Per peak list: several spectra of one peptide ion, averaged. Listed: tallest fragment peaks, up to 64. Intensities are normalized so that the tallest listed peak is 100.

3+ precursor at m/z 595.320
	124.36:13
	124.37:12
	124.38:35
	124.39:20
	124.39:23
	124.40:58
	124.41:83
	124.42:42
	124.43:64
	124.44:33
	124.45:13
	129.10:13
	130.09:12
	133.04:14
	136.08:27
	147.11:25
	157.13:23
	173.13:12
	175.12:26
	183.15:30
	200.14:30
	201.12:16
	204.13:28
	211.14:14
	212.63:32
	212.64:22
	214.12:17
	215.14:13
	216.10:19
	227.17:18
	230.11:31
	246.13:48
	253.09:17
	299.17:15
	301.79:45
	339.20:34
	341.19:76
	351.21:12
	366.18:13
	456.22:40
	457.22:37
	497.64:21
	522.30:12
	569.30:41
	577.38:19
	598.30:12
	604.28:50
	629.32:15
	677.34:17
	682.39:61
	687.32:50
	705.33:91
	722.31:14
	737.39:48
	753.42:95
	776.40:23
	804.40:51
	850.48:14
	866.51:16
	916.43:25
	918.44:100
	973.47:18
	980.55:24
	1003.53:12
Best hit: RNGEFTVNIALIDHGK
Conf.: 0.99
Modifications: none; Explained intensity: 48%; Protein: 3'(2'),5'-bisphosphate nucleotidase CysQ (cysQ, P22255); Protein's organism: Escherichia coli; Stretches of unproven order: R1-E4
Fragment assignments: y1 +K (147.11); y2 +G (204.13); y3 +H (341.19); y4 +D (456.22); y5 +I (569.30); y6 +L (682.39); y7 +A (753.42); y8 +I (866.51); y9 +N (980.55); b4 (457.22); b5 +F (604.28); b6 +T (705.33); b7 +V (804.40); b8 +N (918.44); y1-18 (129.10); y1-17 (130.09); b6-18 (687.32); a6 (677.34); a7 (776.40); TV-28 internal (173.13); TV internal (201.12); VN internal (214.12); LI internal (227.17); DH internal (253.09); NIA internal (299.17); IDH internal (366.18)

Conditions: The sample originates from Escherichia coli. Fragmentation used: HCD.